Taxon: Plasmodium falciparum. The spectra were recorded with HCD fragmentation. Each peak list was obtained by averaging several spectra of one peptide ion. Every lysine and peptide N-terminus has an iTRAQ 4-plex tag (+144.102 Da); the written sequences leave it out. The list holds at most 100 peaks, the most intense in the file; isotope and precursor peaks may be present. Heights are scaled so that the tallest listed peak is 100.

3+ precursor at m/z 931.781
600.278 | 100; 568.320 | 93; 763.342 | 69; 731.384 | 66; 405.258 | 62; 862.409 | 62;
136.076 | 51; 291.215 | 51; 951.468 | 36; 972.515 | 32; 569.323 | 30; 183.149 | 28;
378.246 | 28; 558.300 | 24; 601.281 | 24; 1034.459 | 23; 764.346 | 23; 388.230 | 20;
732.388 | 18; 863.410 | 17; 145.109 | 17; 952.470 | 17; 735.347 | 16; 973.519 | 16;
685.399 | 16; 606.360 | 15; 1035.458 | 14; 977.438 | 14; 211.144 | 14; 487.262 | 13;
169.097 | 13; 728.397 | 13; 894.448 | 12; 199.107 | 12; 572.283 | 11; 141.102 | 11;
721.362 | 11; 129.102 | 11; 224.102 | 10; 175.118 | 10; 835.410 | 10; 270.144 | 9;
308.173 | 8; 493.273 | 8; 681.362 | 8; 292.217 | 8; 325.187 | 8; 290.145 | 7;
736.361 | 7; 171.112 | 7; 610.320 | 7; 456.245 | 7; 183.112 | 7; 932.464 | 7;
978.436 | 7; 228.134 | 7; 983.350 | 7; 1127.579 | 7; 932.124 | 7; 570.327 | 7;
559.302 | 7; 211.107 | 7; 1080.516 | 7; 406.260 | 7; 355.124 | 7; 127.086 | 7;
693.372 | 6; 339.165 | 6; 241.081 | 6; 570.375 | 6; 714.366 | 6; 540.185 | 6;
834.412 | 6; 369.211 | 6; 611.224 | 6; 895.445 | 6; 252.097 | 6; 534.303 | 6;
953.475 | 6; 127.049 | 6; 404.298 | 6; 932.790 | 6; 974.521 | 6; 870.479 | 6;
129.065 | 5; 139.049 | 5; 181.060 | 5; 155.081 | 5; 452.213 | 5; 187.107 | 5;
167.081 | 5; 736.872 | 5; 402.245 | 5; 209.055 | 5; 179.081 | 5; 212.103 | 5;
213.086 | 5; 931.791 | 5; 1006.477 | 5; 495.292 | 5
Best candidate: YYEYVNGPINLNEEGYYYNK, probability 0.99
Formula: C125[13C]6H181N27[15N]2O39 | Intensity explained: 64% | Order taken from the database: Y2-E3, N6-E13
Marked peaks: internal GP-CO = 127.086, imm. Y = 136.076, intact tag = 145.109, internal GP = 155.081, internal PI-CO = 183.149, internal PI = 211.144, internal IN = 228.134, y(1) = 291.215, y(1) isotope = 292.217, b(1) = 308.173, internal PIN = 325.187, y(2)-NH3 = 388.230, y(2) = 405.258, y(2) isotope = 406.260, y(3) = 568.320, y(3) isotope = 569.323, y(3) 2nd isotope = 570.327, a(3) = 572.283, b(3) = 600.278, b(3) isotope = 601.281, internal PINLNE = 681.362, y(4) = 731.384, y(4) isotope = 732.388, a(4) = 735.347, a(4) isotope = 736.361, b(4) = 763.342, b(4) isotope = 764.346, a(5) = 834.412, b(5) = 862.409, b(5) isotope = 863.410, y(5) = 894.448, y(5) isotope = 895.445, prec^3+ = 931.791, prec^3+ isotope = 932.124, prec^3+ 2nd isotope = 932.464, prec^3+ 3rd isotope = 932.790, y(6) = 951.468, y(6) isotope = 952.470, y(6) 2nd isotope = 953.475, y(7) = 1080.516